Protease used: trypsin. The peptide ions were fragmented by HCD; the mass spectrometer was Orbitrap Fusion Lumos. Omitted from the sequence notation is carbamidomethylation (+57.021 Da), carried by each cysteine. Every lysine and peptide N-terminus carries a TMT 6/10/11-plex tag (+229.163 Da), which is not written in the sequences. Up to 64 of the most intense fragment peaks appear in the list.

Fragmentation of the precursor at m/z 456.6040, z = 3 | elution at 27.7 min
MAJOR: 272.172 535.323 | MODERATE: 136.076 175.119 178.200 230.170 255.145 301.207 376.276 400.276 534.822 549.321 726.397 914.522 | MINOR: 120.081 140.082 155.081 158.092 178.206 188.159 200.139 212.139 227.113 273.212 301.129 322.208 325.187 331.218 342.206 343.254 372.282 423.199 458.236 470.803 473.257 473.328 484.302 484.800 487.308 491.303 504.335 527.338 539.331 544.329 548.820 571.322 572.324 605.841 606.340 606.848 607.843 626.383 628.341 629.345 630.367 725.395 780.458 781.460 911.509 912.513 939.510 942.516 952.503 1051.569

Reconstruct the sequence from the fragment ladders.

The precursor ion (m/z 456.6040, charge 3+) has a neutral mass of 1366.790 Da.

y-ion series, C-terminus onward, starting at 19.018 (water plus a proton):
y1 175.119: +156.101 = R
y2 272.172: +97.053 = P
y ion 458.236: +186.064 = a mass that would fit W, or A + D, or E + G
y ion 571.322: +113.086 = L/I
y ion 628.341: +57.019 = G
y ion 725.395: +97.054 = P
Difference between MH+ and the last y ion: 642.40 = a stretch that the mass alone does not identify

Reading from the N-terminal end, the b series starts at a proton (1.007):
b1 301.207: +300.200 = A with the terminal +229.16
b2 400.276: +99.069 = V
b3 487.308: +87.032 = S

b 487.308 plus y 725.395 differs from the neutral mass plus two protons by 156.10 = R

Together the steps give AVSRPGL[186.064 Da]PR, with each open stretch written as its mass. L stands for leucine or isoleucine, which have the same mass.

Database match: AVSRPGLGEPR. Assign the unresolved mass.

The gap of 186.064 is GE, calculated 186.064.
Its calculated mass is 1366.788 Da, and the precursor gives 1366.790.

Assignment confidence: near certain
Interpreted peaks:
175.119 y1+
272.172 y2+
458.236 y4+
571.322 y5+
628.341 y6+
725.395 y7+
301.207 b1+
400.276 b2+
487.308 b3+
322.208 b4++
484.302 b8++
548.820 b9++
158.092 y1-NH3+
255.145 y2-NH3+
626.383 b4-NH3+
780.458 b6-NH3+
273.212 a1+
372.282 a2+
325.187 int. PGLG
230.170 tag ion